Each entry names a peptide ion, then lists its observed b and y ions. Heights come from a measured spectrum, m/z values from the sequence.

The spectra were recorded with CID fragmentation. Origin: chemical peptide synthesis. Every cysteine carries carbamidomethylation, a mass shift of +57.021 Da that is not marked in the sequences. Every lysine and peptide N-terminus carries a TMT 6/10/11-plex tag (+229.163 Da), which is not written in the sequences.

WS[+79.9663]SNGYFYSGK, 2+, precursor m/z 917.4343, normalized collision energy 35
ion at 376.276, 41 y1
ion at 415.734, 5 y5^2+
ion at 416.250, 44 b1
ion at 433.297, 28 y2
ion at 520.329, 33 y3
ion at 525.776, 5 y7^2+
ion at 582.798, 5 y8^2+
ion at 583.248, 15 b2
ion at 670.280, 8 b3
ion at 683.393, 46 y4
ion at 709.813, 3 y10^2+
ion at 784.323, 28 b4
ion at 830.461, 62 y5
ion at 841.344, 13 b5
ion at 993.524, 23 y6
ion at 1004.408, 26 b6
ion at 1050.546, 38 y7
ion at 1151.476, 13 b7
ion at 1164.589, 23 y8
ion at 1251.621, 100 y9
ion at 1314.539, 13 b8
ion at 1401.571, 3 b9
ion at 1418.619, 8 y10
ion at 1458.593, 10 b10

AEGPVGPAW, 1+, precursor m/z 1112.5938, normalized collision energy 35
ion at 373.187, 4 y3
ion at 430.208, 37 y4
ion at 487.271, 21 b3
ion at 584.324, 12 b4
ion at 626.330, 12 y6
ion at 683.351, 100 y7
ion at 740.414, 71 b6
ion at 812.394, 7 y8
ion at 837.467, 10 b7
ion at 908.504, 86 b8

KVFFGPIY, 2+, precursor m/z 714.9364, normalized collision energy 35
ion at 295.165, 1 y2
ion at 392.218, 6 y3
ion at 449.239, 4 y4
ion at 490.820, 28 b4^2+
ion at 519.331, 26 b5^2+
ion at 567.857, 46 b6^2+
ion at 587.428, 11 b1
ion at 596.308, 3 y5
ion at 624.399, 100 b7^2+
ion at 686.497, 10 b2
ion at 743.376, 1 y6
ion at 833.565, 13 b3
ion at 842.445, 1 y7
ion at 980.633, 15 b4
ion at 1037.655, 17 b5

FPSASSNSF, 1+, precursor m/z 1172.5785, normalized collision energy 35
ion at 377.239, 21 b1
ion at 474.291, 2 b2
ion at 541.225, 2 y5
ion at 561.323, 12 b3
ion at 612.262, 2 y6
ion at 632.361, 21 b4
ion at 719.393, 23 b5
ion at 796.347, 100 y8
ion at 806.425, 37 b6
ion at 920.468, 44 b7
ion at 1007.500, 65 b8

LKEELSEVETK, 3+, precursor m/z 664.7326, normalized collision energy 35
ion at 343.254, 3 b1
ion at 350.760, 5 b2^2+
ion at 376.276, 17 y1
ion at 415.281, 26 b3^2+
ion at 477.323, 47 y2
ion at 479.802, 71 b4^2+
ion at 536.344, 43 b5^2+
ion at 579.860, 25 b6^2+
ion at 606.366, 61 y3
ion at 644.382, 100 b7^2+
ion at 646.843, 2 y9^2+
ion at 693.916, 75 b8^2+
ion at 700.512, 1 b2
ion at 705.434, 40 y4
ion at 758.437, 72 b9^2+
ion at 808.961, 16 b10^2+
ion at 825.472, 7 y10^2+
ion at 829.555, 2 b3
ion at 834.477, 13 y5
ion at 921.509, 22 y6
ion at 958.597, 3 b4
ion at 1034.593, 14 y7
ion at 1071.681, 3 b5
ion at 1158.714, 2 b6
ion at 1163.636, 4 y8
ion at 1287.756, 4 b7
ion at 1292.678, 2 y9
ion at 1386.824, 1 b8
ion at 1515.867, 1 b9

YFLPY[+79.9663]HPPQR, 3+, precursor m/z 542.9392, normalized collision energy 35
ion at 175.119, 7 y1
ion at 249.145, 10 y4^2+
ion at 303.178, 1 y2
ion at 317.675, 5 y5^2+
ion at 393.234, 10 b1
ion at 400.230, 16 y3
ion at 439.189, 1 y6^2+
ion at 487.716, 40 y7^2+
ion at 497.283, 100 y4
ion at 565.767, 28 b6^2+
ion at 614.294, 4 b7^2+
ion at 617.792, 5 y9^2+
ion at 634.342, 8 y5
ion at 653.386, 45 b3
ion at 726.849, 14 b9^2+
ion at 750.439, 3 b4
ion at 877.372, 3 y6
ion at 974.424, 6 y7
ion at 993.468, 19 b5
ion at 1130.527, 4 b6